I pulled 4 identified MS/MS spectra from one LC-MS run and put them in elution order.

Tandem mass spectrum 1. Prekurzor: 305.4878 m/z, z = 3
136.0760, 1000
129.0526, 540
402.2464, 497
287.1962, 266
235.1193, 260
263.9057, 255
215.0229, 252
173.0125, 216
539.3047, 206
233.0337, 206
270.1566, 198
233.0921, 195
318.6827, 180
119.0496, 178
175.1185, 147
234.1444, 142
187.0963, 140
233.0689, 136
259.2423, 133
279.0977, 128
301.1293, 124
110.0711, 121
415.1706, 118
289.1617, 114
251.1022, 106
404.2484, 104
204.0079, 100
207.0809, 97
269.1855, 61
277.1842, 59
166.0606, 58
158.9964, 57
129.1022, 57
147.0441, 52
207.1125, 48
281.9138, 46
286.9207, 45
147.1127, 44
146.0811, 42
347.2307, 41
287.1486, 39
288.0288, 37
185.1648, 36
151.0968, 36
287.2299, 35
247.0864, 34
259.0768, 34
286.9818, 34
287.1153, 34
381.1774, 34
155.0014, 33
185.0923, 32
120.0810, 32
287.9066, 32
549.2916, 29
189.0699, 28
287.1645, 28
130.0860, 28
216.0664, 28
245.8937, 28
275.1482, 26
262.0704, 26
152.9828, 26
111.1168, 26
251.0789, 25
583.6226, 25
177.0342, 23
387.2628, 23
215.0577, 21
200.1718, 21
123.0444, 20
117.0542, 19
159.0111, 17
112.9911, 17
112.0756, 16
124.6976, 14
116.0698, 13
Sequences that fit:
#1 YDPHLNR: 98%
Mods: none | Protein match: Kelch-like protein 26 (KLHL26, Q53HC5) | Precursor neutral mass: 913.442 Da | Residues the ladder does not order: Y1-D2
Marked peaks:
Y immonium	136.0760
y3	402.2464
y4	539.3047
y4^2	270.1566
y5^2	318.6827
y1	175.1185
b2	279.0977
H immonium	110.0711
y2	289.1617
a2	251.1022

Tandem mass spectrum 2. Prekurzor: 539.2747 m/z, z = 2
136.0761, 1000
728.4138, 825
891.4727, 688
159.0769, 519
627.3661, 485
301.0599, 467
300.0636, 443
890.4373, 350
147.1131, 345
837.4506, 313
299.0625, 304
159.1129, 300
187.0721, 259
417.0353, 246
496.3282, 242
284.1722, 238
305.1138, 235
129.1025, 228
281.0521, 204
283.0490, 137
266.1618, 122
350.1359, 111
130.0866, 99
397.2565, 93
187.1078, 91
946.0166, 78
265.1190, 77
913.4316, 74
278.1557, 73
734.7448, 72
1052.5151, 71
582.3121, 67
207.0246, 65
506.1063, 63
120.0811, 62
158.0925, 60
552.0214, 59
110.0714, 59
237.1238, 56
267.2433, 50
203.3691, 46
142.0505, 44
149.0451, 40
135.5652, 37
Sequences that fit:
#1 N[+0.9840]AYTMVLHK: 99%
Mods: deamidation on N1 | Protein match: Cullin-3 (CUL3, Q13618) | Precursor neutral mass: 1076.535 Da | Residues the ladder does not order: N1-A2
Marked peaks:
Y immonium	136.0761
y6	728.4138
y7	891.4727
a2	159.0769
y5	627.3661
y1	147.1131
b2	187.0721
y4	496.3282
y2	284.1722
y1-18	129.1025
y2-18	266.1618
b3	350.1359
y1-17	130.0866
y3	397.2565
YT internal	265.1190
b8-18	913.4316
H immonium	110.0714
YT-28 internal	237.1238

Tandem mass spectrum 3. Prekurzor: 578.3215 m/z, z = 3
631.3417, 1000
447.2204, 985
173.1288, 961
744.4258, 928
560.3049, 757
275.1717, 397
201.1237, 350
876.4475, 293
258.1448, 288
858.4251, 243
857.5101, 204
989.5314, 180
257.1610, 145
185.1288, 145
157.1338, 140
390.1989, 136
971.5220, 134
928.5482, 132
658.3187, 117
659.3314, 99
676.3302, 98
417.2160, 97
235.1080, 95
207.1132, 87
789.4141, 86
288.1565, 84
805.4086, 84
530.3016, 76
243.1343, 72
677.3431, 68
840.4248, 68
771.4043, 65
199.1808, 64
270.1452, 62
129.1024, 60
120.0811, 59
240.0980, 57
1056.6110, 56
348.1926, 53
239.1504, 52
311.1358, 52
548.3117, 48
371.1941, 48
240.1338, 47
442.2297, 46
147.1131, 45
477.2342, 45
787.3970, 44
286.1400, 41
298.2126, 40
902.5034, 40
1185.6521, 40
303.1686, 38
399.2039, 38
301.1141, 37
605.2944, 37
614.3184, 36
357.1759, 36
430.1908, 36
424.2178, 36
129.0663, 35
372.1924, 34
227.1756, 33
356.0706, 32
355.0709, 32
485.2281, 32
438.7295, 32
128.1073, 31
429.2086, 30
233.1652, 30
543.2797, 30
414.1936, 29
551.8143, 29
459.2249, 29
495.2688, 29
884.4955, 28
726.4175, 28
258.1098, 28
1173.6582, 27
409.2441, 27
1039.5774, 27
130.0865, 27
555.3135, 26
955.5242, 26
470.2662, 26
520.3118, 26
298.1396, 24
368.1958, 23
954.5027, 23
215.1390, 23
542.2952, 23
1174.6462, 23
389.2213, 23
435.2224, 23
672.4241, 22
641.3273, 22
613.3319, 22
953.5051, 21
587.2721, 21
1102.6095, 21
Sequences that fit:
#1 SLSFLEQAIIALGDQK: 99%
Mods: none | Protein match: Kinesin-like protein KIF9 (KIF9, Q9HAQ2) | Precursor neutral mass: 1731.943 Da | Residues the ladder does not order: S1-L2
Marked peaks:
y6	631.3417
y4	447.2204
a2	173.1288
y7	744.4258
y5	560.3049
y2	275.1717
b2	201.1237
b8	876.4475
y2-17	258.1448
y8	857.5101
b9	989.5314
y2-18	257.1610
AI internal	185.1288
AI-28 internal	157.1338
y3	390.1989
b9-18	971.5220
y9	928.5482
b4-18	417.2160
SF internal	235.1080
SF-28 internal	207.1132
b3	288.1565
b7	805.4086
b5-18	530.3016
LE internal	243.1343
II-28 internal	199.1808
b3-18	270.1452
y1-18	129.1024
F immonium	120.0811
EQ-18 internal	240.0980
y10	1056.6110
LSF internal	348.1926
b5	548.3117
LEQ internal	371.1941
LEQA internal	442.2297
y1	147.1131
SFLE internal	477.2342
b7-18	787.3970
LGD internal	286.1400
AII internal	298.2126
y11	1185.6521
GDQ internal	301.1141
y6-17	614.3184
ALGD internal	357.1759
y4-17	430.1908
y3-18	372.1924
II internal	227.1756
y4-18	429.2086
y5-17	543.2797
y7-18	726.4175
EQ internal	258.1098
b11	1173.6582
y10-17	1039.5774
y1-17	130.0865
a5	520.3118
LE-28 internal	215.1390
y5-18	542.2952
b4	435.2224
y6-18	613.3319
b10	1102.6095

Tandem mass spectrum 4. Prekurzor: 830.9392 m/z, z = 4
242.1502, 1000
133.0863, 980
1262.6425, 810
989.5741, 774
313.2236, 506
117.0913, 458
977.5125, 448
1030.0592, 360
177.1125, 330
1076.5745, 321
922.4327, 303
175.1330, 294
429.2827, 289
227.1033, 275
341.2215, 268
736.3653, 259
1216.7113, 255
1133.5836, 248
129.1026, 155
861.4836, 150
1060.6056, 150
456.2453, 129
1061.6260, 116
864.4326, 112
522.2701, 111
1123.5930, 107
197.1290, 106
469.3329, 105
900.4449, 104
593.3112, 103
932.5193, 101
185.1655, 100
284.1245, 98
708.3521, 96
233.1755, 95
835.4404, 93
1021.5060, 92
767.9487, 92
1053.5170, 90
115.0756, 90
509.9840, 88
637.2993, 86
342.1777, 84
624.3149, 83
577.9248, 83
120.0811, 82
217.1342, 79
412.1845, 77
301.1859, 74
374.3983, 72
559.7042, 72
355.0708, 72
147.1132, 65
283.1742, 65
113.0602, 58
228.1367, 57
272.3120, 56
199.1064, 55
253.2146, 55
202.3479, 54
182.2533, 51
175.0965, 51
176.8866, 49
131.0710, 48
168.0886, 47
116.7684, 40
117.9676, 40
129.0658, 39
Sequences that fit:
#1 AGLVDVDGHLVGEPEGQNFGLGVAPFSTKPGKK: 90%
Mods: none | Protein match: Kinesin-like protein KIF9 (KIF9, Q9HAQ2) | Precursor neutral mass: 3319.728 Da | Residues the ladder does not order: A1-G2, V6-H9, P14-L21, G22-V23, P25-K29, P30-K32
Marked peaks:
b3	242.1502
b13	1262.6425
y9	989.5741
a4	313.2236
b10	977.5125
y20^2	1030.0592
b11	1076.5745
y4	429.2827
EP internal	227.1033
b4	341.2215
y12	1216.7113
b12	1133.5836
y1-18	129.1026
y10	1060.6056
b5	456.2453
b9	864.4326
GEP internal	284.1245
F immonium	120.0811
PEGQ internal	412.1845
y1	147.1132
GLG internal	228.1367
EP-28 internal	199.1064
b2	129.0658

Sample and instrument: Source species: Homo sapiens. Digestion protease: trypsin. The data were collected using HCD fragmentation.